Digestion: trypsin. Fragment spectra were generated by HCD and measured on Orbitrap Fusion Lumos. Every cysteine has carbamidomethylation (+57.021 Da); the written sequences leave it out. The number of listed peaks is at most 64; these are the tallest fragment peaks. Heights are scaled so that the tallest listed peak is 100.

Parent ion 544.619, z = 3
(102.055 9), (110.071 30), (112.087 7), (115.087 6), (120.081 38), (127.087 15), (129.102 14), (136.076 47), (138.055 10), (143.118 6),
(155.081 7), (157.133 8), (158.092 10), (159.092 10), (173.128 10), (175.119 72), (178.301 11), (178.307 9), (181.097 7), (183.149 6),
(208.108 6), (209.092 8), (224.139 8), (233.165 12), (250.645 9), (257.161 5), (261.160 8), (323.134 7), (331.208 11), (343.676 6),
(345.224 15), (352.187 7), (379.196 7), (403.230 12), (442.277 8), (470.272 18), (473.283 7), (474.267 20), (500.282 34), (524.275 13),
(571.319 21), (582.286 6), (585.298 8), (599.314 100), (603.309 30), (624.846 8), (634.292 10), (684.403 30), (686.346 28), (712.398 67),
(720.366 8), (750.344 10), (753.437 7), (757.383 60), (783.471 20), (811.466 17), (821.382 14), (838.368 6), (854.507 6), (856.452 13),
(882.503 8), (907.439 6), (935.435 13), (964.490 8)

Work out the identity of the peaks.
{"102.055": "E immonium", "112.087": "R-NH3 immonium", "158.092": "y1-NH3", "175.119": "y1", "257.161": "y2-NH3", "345.224": "y3", "442.277": "a4", "470.272": "b4", "474.267": "y4", "571.319": "a5", "582.286": "b5-NH3", "585.298": "y5-H2O", "599.314": "b5", "603.309": "y5", "684.403": "a6", "686.346": "y6-CH4SO", "712.398": "b6", "720.366": "b13-H2O²⁺", "750.344": "y6", "757.383": "y7-CH4SO", "783.471": "a7", "811.466": "b7", "821.382": "y7", "854.507": "a8", "856.452": "y8-CH4SO", "882.503": "b8"}

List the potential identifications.
RALEELVAM(+15.99)EEAVR 99%

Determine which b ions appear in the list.
b4, b5, b6, b7 and b8.